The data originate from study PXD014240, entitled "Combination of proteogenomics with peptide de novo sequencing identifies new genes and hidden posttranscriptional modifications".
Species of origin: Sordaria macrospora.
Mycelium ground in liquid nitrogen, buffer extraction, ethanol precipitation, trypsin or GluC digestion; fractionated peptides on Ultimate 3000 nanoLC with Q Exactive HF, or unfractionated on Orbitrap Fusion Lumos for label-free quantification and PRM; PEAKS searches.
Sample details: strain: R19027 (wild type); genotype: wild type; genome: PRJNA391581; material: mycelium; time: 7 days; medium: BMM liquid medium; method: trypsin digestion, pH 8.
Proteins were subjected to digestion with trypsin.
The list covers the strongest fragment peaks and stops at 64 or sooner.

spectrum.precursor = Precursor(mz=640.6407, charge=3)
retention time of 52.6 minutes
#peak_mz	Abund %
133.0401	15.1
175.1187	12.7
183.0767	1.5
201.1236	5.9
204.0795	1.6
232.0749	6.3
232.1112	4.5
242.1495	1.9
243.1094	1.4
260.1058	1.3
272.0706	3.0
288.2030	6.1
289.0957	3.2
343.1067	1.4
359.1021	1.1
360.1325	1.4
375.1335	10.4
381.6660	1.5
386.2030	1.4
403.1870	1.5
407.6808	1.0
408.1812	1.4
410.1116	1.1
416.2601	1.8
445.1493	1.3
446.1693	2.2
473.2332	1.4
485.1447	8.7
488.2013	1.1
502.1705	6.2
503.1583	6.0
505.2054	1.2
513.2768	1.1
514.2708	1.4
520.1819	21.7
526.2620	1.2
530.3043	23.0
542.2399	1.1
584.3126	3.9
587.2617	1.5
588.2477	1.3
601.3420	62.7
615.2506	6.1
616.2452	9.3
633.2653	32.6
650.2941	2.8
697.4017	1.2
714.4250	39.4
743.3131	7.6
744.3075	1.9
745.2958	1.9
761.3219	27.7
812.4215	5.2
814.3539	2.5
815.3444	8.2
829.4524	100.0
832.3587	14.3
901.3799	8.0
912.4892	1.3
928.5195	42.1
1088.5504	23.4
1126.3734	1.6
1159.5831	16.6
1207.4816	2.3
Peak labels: 175.1187 (y1+), 204.0795 (internal-AC[+57.0215]-CO), 232.0749 (internal-AC[+57.0215]), 232.1112 (internal-C[+57.0215]V-CO), 242.1495 (internal-LQ), 243.1094 (internal-NQ), 260.1058 (internal-C[+57.0215]V), 272.0706 (b2-NH3+), 288.2030 (y2+), 289.0957 (b2+), 359.1021 (b3-NH3+), 360.1325 (internal-QAC[+57.0215]), 375.1335 (internal-C[+57.0215]VD), 386.2030 (internal-SGLQ), 416.2601 (y3+), 445.1493 (b4-H2O+), 446.1693 (internal-AC[+57.0215]VD), 502.1705 (b5-H2O+), 503.1583 (b5-NH3+), 513.2768 (y4-NH3+), 520.1819 (b5+), 530.3043 (y4+), 584.3126 (y5-NH3+), 601.3420 (y5+), 615.2506 (b6-H2O+), 633.2653 (b6+), 697.4017 (y6-NH3+), 714.4250 (y6+), 743.3131 (b7-H2O+), 761.3219 (b7+), 812.4215 (y7-NH3+), 814.3539 (b8-H2O+), 829.4524 (y7+), 832.3587 (b8+), 928.5195 (y8+), 1088.5504 (y9+), 1159.5831 (y10+)
Top candidate: QC[+57.0215]SSGLQAC[+57.0215]VDIANQIR (confidence 99%)
Modifications: carbamidomethylation on C2 and carbamidomethylation on C9 | Elemental formula: C76H130N26O28S2 | Share of listed intensity explained: 85% | Cleavages seen: 13 of 16 | Source protein: acetyl-CoA C-acyltransferase (SMACR_03432, A0A8S8ZM99) | Precursor neutral mass: 1918.900 Da | Order not shown by the fragments: Q1-C2, S3-G5